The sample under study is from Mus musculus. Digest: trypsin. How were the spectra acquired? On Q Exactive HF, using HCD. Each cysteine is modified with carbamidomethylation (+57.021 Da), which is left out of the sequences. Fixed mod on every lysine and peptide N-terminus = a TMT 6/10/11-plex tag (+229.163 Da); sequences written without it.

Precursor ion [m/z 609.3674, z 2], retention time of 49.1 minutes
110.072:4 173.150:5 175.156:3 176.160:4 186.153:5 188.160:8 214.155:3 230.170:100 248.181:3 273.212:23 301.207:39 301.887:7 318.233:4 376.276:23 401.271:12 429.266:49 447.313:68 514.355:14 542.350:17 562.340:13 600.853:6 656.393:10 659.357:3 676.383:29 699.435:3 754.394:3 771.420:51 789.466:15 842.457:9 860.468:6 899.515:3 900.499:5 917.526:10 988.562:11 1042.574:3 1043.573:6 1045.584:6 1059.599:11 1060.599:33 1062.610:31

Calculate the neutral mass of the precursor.
In daltons, 1216.720, from (m/z − 1.00728) × 2.

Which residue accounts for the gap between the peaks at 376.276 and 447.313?
The interval measures 71.037 and matches alanine (A), residue mass 71.037.

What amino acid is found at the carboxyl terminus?
K (lysine).

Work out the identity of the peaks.
376.276: y1+ | 447.313: y2+ | 562.340: y3+ | 676.383: y4+ | 789.466: y5+ | 917.526: y6+ | 301.207: b1+ | 429.266: b2+ | 542.350: b3+ | 656.393: b4+ | 771.420: b5+ | 842.457: b6+ | 659.357: y4-NH3+ | 899.515: y6-H2O+ | 900.499: y6-NH3+ | 754.394: b5-NH3+ | 273.212: a1+ | 401.271: a2+ | 514.355: a3+ | 600.853: precursor-NH3++ | 230.170: whole tag

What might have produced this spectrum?
AQINDAK (almost certain, 99%)

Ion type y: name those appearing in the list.
y1, y2, y3, y4, y5 and y6.

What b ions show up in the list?
b1, b2, b3, b4, b5 and b6.